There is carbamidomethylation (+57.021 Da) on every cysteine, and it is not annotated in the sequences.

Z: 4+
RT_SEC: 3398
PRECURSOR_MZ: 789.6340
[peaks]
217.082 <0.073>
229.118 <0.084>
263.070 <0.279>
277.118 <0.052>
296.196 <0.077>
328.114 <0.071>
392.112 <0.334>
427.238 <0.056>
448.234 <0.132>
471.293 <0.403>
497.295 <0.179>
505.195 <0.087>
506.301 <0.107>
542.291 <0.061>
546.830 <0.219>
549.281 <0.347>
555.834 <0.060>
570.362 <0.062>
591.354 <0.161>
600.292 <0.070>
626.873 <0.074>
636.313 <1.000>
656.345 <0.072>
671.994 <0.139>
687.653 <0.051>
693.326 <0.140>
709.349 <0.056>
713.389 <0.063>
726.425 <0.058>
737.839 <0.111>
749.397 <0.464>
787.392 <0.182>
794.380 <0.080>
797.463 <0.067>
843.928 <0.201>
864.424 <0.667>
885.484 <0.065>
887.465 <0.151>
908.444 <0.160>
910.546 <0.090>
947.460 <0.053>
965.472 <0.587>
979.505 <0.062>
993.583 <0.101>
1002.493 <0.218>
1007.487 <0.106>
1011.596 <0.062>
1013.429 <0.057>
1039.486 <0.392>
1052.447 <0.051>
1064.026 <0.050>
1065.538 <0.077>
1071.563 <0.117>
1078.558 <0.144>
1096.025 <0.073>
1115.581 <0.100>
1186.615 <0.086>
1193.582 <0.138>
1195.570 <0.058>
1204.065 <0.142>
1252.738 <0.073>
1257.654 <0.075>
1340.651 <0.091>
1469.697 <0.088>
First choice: M(+15.99)DELGVTNHPNLHLVEFDLTDLSTCIR, probability 99%
Precursor mass error: +0.2 ppm
Protein: GDP-mannose 4,6-dehydratase (gmd, Q0K7P5)
Position in protein: 45-71
Observed mass: 3154.507 Da
Order not shown by the fragments: M1-D2, G5-H9, P10-H13, C25-R27
Peak labels:
448.234,y3
549.281,y4
636.313,y5
749.397,y6
864.424,y7
965.472,y8
1078.558,y9
1193.582,y10
1340.651,y11
1469.697,y12
263.070,b2
392.112,b3
505.195,b4
1013.429,b9
737.839,b13++
794.380,b14++
908.444,b16++
1039.486,b18++
693.326,b18+++
1096.025,b19++
1204.065,b21++
947.460,y8-H2O
328.114,b3-CH4SO
217.082,internal-TD
229.118,internal-VE
277.118,internal-EF

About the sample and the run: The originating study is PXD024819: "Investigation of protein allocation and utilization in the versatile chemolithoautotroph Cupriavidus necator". Source species: Cupriavidus necator H16. Digestion was done with trypsin. Run on Q Exactive HF, fragmented with HCD.